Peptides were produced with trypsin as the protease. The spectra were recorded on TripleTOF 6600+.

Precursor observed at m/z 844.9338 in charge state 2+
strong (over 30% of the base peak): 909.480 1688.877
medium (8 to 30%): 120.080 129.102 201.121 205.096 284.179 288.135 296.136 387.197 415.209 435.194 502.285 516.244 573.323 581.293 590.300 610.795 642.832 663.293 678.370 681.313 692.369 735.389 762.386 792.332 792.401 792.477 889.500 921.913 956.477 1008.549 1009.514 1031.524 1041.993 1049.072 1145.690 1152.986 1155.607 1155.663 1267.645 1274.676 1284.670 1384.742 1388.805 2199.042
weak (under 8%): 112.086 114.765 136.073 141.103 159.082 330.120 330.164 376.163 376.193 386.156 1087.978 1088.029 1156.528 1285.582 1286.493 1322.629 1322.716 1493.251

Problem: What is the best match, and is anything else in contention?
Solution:
* FGTVEFVPIHFMHK (firm, 99%)

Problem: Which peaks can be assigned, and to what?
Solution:
  120.080 immonium F
  129.102 y1-18
  205.096 b2
  288.135 b3-18
  330.164 int(TVE)
  387.197 b4-18
  415.209 y3
  516.244 b5-18
  642.832 y10^2+
  681.313 b6
  692.369 y11^2+
  762.386 b7-18
  909.480 y7
  1008.549 y8
  1155.607 y9
  1267.645 y10-17
  1274.676 b11
  1284.670 y10

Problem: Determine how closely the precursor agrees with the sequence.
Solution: The computed m/z is 844.9345; the error is therefore -0.8 ppm.

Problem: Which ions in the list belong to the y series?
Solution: y3, y7, y8, y9, y10 and y11.